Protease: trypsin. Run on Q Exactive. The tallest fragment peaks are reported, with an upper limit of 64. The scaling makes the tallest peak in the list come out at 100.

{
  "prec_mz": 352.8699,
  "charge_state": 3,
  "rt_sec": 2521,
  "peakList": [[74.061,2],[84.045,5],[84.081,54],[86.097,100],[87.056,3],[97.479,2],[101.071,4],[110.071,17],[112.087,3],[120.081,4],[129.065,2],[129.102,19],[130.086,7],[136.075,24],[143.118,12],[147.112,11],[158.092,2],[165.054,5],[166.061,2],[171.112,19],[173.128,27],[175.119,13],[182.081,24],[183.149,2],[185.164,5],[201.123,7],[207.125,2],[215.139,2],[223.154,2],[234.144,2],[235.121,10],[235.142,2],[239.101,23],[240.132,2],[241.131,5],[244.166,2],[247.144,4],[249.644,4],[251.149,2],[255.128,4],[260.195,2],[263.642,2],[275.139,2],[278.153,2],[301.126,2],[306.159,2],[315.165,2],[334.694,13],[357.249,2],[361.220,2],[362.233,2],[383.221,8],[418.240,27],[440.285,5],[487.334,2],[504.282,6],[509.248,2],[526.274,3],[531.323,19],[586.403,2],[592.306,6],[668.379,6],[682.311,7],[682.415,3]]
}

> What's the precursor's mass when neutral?
The expression (m/z − 1.00728) × 3 evaluates to 1055.588 Da.

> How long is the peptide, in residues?
9 residues.

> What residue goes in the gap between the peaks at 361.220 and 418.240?
The step is 57.020; glycine (G) has residue mass 57.021 and matches it.

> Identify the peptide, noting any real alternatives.
KYPHLGSVR, 99%

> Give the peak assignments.
84.081 immonium K-NH3, 86.097 immonium L/I, 110.071 immonium H, 112.087 immonium R-NH3, 136.075 immonium Y, 143.118 int LG-CO, 158.092 y1-NH3, 171.112 int LG, 175.119 y1, 223.154 int HL-CO, 251.149 int HL, 255.128 b4-NH3 2+, 263.642 b4 2+, 275.139 b2-NH3, 334.694 y6 2+, 361.220 y3, 383.221 y7 2+, 418.240 y4, 509.248 b4-NH3, 526.274 b4, 531.323 y5, 668.379 y6

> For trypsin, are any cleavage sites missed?
Yes, 1: after K1.

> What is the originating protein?
LSM complex subunit LSM2 (LSM2, P38203), residues 50 to 58.

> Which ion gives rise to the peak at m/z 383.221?
Ion y7 2+ is the peak at m/z 383.221: the last 7 residues (PHLGSVR), charge 2+.